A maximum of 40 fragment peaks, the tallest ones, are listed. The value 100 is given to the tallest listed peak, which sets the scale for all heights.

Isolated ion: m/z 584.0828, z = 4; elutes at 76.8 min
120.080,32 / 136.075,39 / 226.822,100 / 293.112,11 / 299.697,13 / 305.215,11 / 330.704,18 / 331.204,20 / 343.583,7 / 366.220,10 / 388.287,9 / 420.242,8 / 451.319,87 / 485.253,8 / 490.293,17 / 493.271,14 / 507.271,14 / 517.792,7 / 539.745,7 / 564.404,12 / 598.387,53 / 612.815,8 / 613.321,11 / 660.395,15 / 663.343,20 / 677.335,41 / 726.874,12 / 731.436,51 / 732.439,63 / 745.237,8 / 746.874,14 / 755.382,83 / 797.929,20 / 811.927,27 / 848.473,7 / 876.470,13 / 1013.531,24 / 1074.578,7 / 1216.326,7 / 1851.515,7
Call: [TMTpro]-DQGTGIHPNEVGLLFK[TMTpro] (99%)
Theoretical neutral mass: 2332.3036 Da | Precursor error: -0.7 ppm | Cleavages seen: 10 of 15 | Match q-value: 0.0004 | Protein: histidine kinase (hik, Q6MJE5) | Residues: 547-562
Fragment matches:
| m/z | ion |
|---|---|
| 120.08 | imm F |
| 299.70 | y2(2+) |
| 305.22 | tag ion |
| 420.24 | b1 |
| 451.32 | y1 |
| 507.27 | b7(2+) |
| 598.39 | y2 |
| 612.82 | b9(2+) |
| 613.32 | b9(2+) 13C |
| 677.34 | b10(2+) |
| 726.87 | b11(2+) |
| 746.87 | b12-NH3(2+) |
| 755.38 | b12(2+) |
| 811.93 | b13(2+) |
| 848.47 | a6 |
| 876.47 | b6 |
| 1013.53 | b7 |

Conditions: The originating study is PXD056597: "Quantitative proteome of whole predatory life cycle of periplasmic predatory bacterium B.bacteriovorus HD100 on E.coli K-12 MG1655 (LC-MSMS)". Organism(s): Bdellovibrio bacteriovorus HD100. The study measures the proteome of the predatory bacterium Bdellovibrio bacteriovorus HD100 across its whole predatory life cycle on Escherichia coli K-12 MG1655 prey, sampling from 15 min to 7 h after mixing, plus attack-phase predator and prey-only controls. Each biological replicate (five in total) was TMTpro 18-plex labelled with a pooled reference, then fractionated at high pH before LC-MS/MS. Sample conditions: strain: HD100 and K-12 MG1655; material: cell pellet; genotype: wild type; medium: Ca/HEPES buffer. Proteins were proteolysed with trypsin. Which instrument? Orbitrap Fusion Lumos.